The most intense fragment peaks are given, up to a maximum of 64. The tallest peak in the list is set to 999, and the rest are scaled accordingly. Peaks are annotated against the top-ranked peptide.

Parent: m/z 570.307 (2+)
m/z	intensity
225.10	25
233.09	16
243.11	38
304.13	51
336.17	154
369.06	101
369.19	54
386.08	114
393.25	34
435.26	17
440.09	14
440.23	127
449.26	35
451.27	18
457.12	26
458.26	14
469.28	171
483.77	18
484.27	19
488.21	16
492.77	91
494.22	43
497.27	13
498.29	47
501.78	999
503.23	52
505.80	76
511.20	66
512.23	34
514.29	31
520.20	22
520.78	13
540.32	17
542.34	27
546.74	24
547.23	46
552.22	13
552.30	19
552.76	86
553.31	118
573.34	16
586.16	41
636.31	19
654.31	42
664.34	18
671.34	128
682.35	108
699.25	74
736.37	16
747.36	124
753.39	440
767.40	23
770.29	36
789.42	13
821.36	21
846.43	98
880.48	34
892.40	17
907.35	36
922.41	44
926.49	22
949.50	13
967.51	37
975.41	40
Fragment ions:
y2	243.11
y4	469.28
y7	926.49
b5	671.34
b5²⁺	336.17
b7²⁺	449.26
b8²⁺	492.77
y2-H2O	225.10
y4-H2O	451.27
b5-NH3	654.31
b6-NH3	767.40
b7-NH3	880.48
b8-NH3	967.51
b8-H2O²⁺	483.77
b8-H2O²⁺+i	484.27
First choice: GRWRDILSH [0.99]
PTMs: none
Chemical formula: C50H78N18O13
Calculated monoisotopic mass: 1138.5996 Da
Explained intensity: 20%
Protein match: Chromodomain-helicase-DNA-binding protein 8 (CHD8, Q9HCK8)
Taxon: Homo sapiens
Measured neutral mass: 1138.599 Da

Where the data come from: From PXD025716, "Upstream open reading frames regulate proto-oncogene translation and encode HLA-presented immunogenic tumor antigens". Species: Homo sapiens. No protease step here; the peptides were measured undigested. Fragmentation method: CID.